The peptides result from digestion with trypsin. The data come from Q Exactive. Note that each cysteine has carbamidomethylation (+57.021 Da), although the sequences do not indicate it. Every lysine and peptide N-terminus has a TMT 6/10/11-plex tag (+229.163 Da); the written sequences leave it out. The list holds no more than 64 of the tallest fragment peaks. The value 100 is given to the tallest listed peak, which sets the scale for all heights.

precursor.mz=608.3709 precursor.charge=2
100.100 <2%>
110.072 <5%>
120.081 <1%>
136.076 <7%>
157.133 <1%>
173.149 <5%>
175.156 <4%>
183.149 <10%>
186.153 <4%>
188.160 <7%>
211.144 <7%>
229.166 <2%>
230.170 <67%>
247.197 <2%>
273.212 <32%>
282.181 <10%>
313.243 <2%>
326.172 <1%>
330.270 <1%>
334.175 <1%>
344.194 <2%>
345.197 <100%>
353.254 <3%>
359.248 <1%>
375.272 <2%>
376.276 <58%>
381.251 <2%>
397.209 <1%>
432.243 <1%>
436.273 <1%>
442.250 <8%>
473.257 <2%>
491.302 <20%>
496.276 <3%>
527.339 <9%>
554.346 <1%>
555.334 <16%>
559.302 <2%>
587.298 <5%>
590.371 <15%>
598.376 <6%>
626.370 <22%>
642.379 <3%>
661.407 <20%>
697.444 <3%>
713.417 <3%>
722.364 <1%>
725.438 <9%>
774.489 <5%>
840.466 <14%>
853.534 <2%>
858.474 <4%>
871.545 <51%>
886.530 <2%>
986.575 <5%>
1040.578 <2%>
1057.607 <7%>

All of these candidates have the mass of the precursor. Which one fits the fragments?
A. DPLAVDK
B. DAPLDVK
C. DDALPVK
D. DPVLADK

Final answer: A, DPLAVDK. How many b and y ions match? 13 for A, 7 for B, 5 for C and 9 for D.

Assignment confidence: very high
Peak annotations:
mz,ion
183.149,internal PL-CO
211.144,internal PL
230.170,tag ion
282.181,internal PLA
345.197,b1
359.248,y1-NH3
376.276,y1
381.251,internal PLAV
436.273,y6 2+
442.250,b2
491.302,y2
496.276,internal PLAVD
527.339,a3
555.334,b3
590.371,y3
598.376,a4
626.370,b4
661.407,y4
697.444,a5
725.438,b5
774.489,y5
840.466,b6
853.534,y6-H2O
871.545,y6